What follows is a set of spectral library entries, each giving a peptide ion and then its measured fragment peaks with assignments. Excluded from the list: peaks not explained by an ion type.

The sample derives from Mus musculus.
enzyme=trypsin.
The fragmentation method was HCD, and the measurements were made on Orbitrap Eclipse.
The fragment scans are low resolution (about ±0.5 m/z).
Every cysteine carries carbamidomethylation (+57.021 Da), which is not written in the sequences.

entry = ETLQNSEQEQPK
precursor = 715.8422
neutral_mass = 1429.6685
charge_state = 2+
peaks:
#1 203.1 | 0.085 (a2)
#2 213.1 | 0.283 (b2-H2O)
#3 226.1 | 0.126 (y2-H2O)
#4 231.1 | 0.179 (b2)
#5 244.2 | 0.642 (y2)
#6 326.1 | 0.261 (b3-H2O)
#7 344.2 | 0.059 (b3)
#8 354.2 | 0.141 (y3-H2O)
#9 355.2 | 0.163 (y3-NH3)
#10 356.3 | 0.052 (y3-NH3 13C)
#11 372.2 | 0.100 (y3)
#12 454.3 | 0.059 (b4-H2O)
#13 544.2 | 0.080 (y9²⁺)
#14 600.8 | 0.051 (y10²⁺)
#15 629.4 | 0.172 (y5)
#16 758.4 | 0.201 (y6)
#17 845.3 | 0.464 (y7)
#18 941.5 | 0.095 (y8-H2O)
#19 942.4 | 0.197 (y8-NH3)
#20 959.4 | 1.000 (y8)
#21 960.4 | 0.105 (y8 13C)
#22 1069.6 | 0.112 (y9-H2O)
Reliability: 99%